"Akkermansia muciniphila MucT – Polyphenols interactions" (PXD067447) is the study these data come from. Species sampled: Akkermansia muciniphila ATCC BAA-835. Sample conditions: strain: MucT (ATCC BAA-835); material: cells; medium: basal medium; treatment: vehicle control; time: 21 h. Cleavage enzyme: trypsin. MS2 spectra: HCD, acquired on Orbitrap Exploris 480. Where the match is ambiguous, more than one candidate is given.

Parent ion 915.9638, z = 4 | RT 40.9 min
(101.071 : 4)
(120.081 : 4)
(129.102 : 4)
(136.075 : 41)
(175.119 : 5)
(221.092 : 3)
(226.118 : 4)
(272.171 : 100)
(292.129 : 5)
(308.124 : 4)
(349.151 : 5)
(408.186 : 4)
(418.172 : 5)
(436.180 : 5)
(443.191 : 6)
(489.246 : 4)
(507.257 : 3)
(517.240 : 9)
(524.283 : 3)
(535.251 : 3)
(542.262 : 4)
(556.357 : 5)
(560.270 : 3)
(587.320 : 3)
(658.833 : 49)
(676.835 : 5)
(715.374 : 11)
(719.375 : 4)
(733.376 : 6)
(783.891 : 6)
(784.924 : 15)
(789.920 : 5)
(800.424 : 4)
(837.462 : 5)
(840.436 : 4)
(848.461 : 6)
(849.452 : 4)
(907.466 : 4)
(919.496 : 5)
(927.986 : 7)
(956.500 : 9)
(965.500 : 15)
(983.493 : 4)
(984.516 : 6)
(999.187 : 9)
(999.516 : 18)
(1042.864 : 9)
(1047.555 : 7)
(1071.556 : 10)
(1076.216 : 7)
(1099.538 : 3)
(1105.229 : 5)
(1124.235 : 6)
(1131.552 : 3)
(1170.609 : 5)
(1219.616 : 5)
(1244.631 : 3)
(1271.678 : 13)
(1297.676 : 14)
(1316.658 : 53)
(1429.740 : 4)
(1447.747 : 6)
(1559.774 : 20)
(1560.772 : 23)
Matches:
1. GAYGSVMTPEQVMRELGPGTGLLPGDQAYEGRPVK - 90%
Modifications: none | Theoretical neutral mass: 3659.8076 Da | Mass error: +5.0 ppm | Intensity explained: 50% | Backbone bonds with an ion: 16 of 34 | Protein: Outer membrane protein assembly factor BamA (Amuc_1053, B2UQZ4) | Protein positions: 30-64 | Species: Akkermansia muciniphila | Neutral mass: 3659.826 Da
Peaks accounted for: a2 at 101.071, y1-H2O at 129.102, imm Y at 136.075, internal YG at 221.092, b3 at 292.129, internal YGS at 308.124, b4 at 349.151, a5 at 408.186, b5-H2O at 418.172, b5 at 436.180, a6 at 507.257, b6-H2O at 517.240, y9(2+) at 524.283, b6 at 535.251, y5 at 556.357, y12(2+) at 658.833, y13(2+) at 715.374, y15(2+) at 800.424, y7 at 848.461, y8 at 919.496, y18(2+) at 927.986, y19(2+) at 956.500, y27(3+) at 965.500, y28(3+) at 999.187, y28(3+) 13C at 999.516, y29(3+) at 1042.864, y9 at 1047.555, y11 at 1219.616, y12 at 1316.658, y13 at 1429.740, y27(2+) at 1447.747
Probably mixed in: FDPTVTVSFHLTVDPR, charge 2, m/z 915.97; its peaks: y1 at 175.119, y2 at 272.171, b5 at 560.270, y7 at 837.462, y9 at 1071.556, b10 at 1131.552, b11 at 1244.631, y11 at 1271.678, b14 at 1559.774